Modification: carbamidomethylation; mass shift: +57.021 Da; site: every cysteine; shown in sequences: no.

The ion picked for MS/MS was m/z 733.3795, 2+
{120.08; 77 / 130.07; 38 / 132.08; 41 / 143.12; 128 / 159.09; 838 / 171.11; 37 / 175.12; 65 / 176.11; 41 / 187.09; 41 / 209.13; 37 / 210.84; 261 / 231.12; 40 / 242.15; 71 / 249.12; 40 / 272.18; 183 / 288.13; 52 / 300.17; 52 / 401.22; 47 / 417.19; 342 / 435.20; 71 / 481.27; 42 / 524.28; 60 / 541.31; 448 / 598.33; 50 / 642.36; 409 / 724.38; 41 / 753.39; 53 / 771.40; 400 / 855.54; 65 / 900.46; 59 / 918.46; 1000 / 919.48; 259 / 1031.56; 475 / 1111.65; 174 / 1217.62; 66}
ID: FTWLFETPPATR
Probability correct: 99%
Chemical formula: C71H100N16O18
Calculated monoisotopic mass: 1464.7402 Da
Error: +2.9 ppm
Intensity explained: 78%
Protein's organism: Brucella abortus
Fragment ions:
918.46	y8
159.09	W immonium
1031.56	y9
541.31	y5
642.36	y6
771.40	y7
417.19	b3-H2O
272.18	int WL-CO
120.08	F immonium
435.20	b3
1217.62	y10
175.12	y1
524.28	y5-NH3
900.46	y8-H2O
753.39	y7-H2O
288.13	int TW
300.17	int WL
724.38	p-H2O++
249.12	b2
231.12	b2-H2O

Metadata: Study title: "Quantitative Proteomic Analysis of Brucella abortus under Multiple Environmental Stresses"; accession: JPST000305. Sample from Brucella abortus. The sample: strain: 104-M; material: cells. Digestion protease: trypsin. Data were collected on Q Exactive.